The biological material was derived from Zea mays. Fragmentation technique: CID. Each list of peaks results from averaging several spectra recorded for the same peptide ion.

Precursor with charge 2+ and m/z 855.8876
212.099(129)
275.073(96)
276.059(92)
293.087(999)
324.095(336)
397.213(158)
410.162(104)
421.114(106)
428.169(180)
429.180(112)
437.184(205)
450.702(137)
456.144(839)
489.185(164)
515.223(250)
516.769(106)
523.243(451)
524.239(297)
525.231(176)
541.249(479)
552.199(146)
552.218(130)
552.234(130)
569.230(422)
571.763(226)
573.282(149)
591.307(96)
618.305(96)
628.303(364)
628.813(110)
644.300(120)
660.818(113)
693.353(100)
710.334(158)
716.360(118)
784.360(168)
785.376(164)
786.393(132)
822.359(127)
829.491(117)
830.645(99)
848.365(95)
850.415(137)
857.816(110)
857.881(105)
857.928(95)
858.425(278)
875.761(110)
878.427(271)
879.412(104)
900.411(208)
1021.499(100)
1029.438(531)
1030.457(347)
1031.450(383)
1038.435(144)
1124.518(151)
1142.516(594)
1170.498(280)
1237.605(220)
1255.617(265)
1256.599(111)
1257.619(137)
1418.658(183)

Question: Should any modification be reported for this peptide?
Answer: Yes - carbamidomethylation on C13.

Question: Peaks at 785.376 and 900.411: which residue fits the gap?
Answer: The difference is 115.035, which corresponds to aspartate (D), residue mass 115.027.

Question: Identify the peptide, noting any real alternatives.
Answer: NPESLPFDEILYC(cam)N - high, 95%

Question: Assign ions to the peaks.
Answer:
212.099 b2
275.073 y2-H2O
276.059 y2-NH3
293.087 y2
324.095 int(YC(cam))
410.162 b4-H2O
428.169 b4
429.180 b4 isotope
437.184 int(LYC(cam))
456.144 y3
489.185 int(PFDE)
523.243 b5-H2O
524.239 b5-NH3
541.249 b5
552.218 y4-NH3
569.230 y4
785.376 b7
900.411 b8
1029.438 b9
1030.457 b9 isotope
1031.450 b9 2nd isotope
1124.518 b10-H2O
1142.516 b10
1170.498 y9
1237.605 b11-H2O
1255.617 b11
1418.658 b12

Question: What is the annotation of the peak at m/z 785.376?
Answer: The peak at m/z 785.376 is the ion b7, which here means the first 7 residues (NPESLPF), charge 1+.

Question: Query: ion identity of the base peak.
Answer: You are looking at y2 at m/z 293.087, which corresponds to the last 2 residues (CN), charge 1+.

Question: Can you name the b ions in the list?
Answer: b2, b4, b5, b7, b8, b9, b10, b11 and b12.

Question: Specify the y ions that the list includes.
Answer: y2, y3, y4 and y9.